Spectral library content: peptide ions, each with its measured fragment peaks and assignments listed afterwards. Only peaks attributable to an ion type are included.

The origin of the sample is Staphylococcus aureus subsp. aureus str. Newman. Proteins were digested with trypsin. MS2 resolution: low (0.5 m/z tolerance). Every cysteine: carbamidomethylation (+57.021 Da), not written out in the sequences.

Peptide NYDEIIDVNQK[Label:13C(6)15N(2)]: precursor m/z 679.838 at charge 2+
[250.08,12] = a2
[278.13,12] = b2
[397.26,19] = y3
[496.36,11] = y4
[522.23,21] = b4
[541.62,21] = y9^2
[611.41,58] = y5
[635.32,40] = b5
[670.62,100] = parent-H2O^2
[724.46,68] = y6
[748.53,21] = b6
[837.55,32] = y7
[945.44,10] = b8-NH3
[962.52,27] = b8
[966.49,16] = y8
[1063.64,6] = y9-H2O
[1081.61,58] = y9
[1082.61,19] = y9 isotope
[1204.71,13] = b10
Match confidence: 99%

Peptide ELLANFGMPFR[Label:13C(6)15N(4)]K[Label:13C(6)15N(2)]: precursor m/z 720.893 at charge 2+
[321.35,2] = y2
[338.24,7] = b3-H2O
[356.31,3] = b3
[409.34,3] = b4-H2O
[427.38,2] = b4
[524.40,3] = b5-NH3
[543.30,17] = y9^2
[547.43,5] = y4-H2O
[565.42,54] = y4
[566.40,4] = y4 isotope
[599.86,31] = y10^2
[656.42,12] = y11^2
[670.44,10] = b6-H2O
[688.47,5] = b6
[696.56,10] = y5
[711.96,100] = parent-H2O^2
[727.48,4] = b7-H2O
[753.52,37] = y6
[754.56,4] = y6 isotope
[858.57,2] = b8-H2O
[859.54,9] = b8-NH3
[860.44,4] = b8-NH3 isotope
[876.45,2] = b8
[900.57,23] = y7
[901.61,5] = y7 isotope
[997.57,5] = y8-NH3
[1014.65,31] = y8
[1015.63,5] = y8 isotope
[1068.64,3] = y9-NH3
[1085.66,19] = y9
[1086.73,3] = y9 isotope
[1181.69,2] = y10-NH3
[1198.84,6] = y10
[1286.74,4] = b11
[1287.77,2] = b11 isotope
Match confidence: 99%

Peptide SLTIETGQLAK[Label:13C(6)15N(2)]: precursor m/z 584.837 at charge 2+
[173.18,5] = a2
[201.14,4] = b2
[226.26,1] = y2
[284.22,4] = b3-H2O
[302.18,6] = b3
[339.28,5] = y3
[397.27,9] = b4-H2O
[415.21,4] = b4
[467.41,3] = y4
[475.77,11] = y9-H2O^2
[484.81,20] = y9^2
[516.42,3] = a5
[524.40,15] = y5
[526.27,6] = b5-H2O
[544.40,5] = b5
[575.85,100] = parent-H2O^2
[625.46,18] = y6
[645.41,4] = b6
[736.55,3] = y7-H2O
[754.51,41] = y7
[830.55,2] = b8
[867.56,19] = y8
[925.62,2] = b9-H2O
[943.55,5] = b9
[950.65,1] = y9-H2O
[968.64,30] = y9
[996.61,5] = b10-H2O
[1014.65,8] = b10
Match confidence: 99%